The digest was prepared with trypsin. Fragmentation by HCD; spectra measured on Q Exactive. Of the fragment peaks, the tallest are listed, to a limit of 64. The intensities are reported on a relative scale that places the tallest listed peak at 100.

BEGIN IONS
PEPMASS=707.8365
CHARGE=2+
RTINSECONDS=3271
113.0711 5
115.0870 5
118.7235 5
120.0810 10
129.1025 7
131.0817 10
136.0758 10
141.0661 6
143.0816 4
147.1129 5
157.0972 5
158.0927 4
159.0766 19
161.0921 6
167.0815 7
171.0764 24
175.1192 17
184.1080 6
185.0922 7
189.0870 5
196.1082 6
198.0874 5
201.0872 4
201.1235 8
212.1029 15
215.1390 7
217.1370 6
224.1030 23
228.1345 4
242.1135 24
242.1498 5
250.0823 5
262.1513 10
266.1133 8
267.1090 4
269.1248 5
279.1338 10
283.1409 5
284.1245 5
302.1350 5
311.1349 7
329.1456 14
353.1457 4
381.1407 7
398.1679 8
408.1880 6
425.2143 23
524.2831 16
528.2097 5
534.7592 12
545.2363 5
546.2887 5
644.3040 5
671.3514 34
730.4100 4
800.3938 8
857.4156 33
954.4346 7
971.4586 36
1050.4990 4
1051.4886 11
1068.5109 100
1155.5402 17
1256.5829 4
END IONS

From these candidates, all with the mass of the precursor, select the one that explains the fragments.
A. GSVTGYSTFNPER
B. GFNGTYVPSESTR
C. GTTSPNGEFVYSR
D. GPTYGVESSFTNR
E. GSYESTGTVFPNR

C, namely GTTSPNGEFVYSR. b and y ions matched in the spectrum: 1 for A, 1 for B, 13 for C, 1 for D and 1 for E.

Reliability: 0.99
Annotated peaks: F immonium at 120.0810, a2 at 131.0817, Y immonium at 136.0758, b2-H2O at 141.0661, int SP-CO at 157.0972, y1-NH3 at 158.0927, b2 at 159.0766, int TS-CO at 161.0921, int SP-H2O at 167.0815, int TS-H2O at 171.0764, y1 at 175.1192, int PN-CO at 184.1080, int SP at 185.0922, int TS at 189.0870, int PN at 212.1029, b3-H2O at 242.1135, y2 at 262.1513, int PNG at 269.1248, b4-H2O at 329.1456, int PNGE at 398.1679, y3-NH3 at 408.1880, y3 at 425.2143, y4 at 524.2831, y9^2 at 534.7592, int PNGEF at 545.2363, int PNGEFV at 644.3040, y5 at 671.3514, y6 at 800.3938, y7 at 857.4156, y8-NH3 at 954.4346, y8 at 971.4586, y9-H2O at 1050.4990, y9-NH3 at 1051.4886, y9 at 1068.5109, y10 at 1155.5402, y11 at 1256.5829